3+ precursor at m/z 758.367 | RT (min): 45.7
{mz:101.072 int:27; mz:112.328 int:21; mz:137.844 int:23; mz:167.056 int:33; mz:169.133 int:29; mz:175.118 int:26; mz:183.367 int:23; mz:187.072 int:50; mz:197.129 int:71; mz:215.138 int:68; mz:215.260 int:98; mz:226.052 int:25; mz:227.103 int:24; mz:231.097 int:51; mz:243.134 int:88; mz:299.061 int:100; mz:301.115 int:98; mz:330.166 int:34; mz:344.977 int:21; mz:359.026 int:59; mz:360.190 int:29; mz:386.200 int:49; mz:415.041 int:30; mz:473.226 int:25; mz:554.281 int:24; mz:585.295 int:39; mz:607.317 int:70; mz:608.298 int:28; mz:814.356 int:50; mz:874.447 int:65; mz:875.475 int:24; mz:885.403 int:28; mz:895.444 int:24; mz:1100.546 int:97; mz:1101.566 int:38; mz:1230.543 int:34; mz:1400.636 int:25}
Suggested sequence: LETEVPVYLENTAGGDHAMAR
Estimated confidence: 90%
Next best: none
Modifications: none
Calculated monoisotopic mass: 2272.0794 Da
Explained intensity: 28%
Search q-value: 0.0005
Ions assigned: 175.118 [y_1 +R]; 585.295 [y_5]; 885.403 [y_9]; 243.134 [b_2 +LE]; 473.226 [b_4 +TE]; 554.281 [b_5-H2O]; 215.138 [a_2]; 301.115 [AGGD internal]; 330.166 [TEV internal]; 360.190 [PVY internal]

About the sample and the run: Taxon: Mycobacterium tuberculosis. Recorded for this sample: material: cells; medium: Middlebrook 7H9 with OADC; extract: whole-cell lysate, in-gel trypsin digest. Digested with trypsin. Acquired on Q Exactive.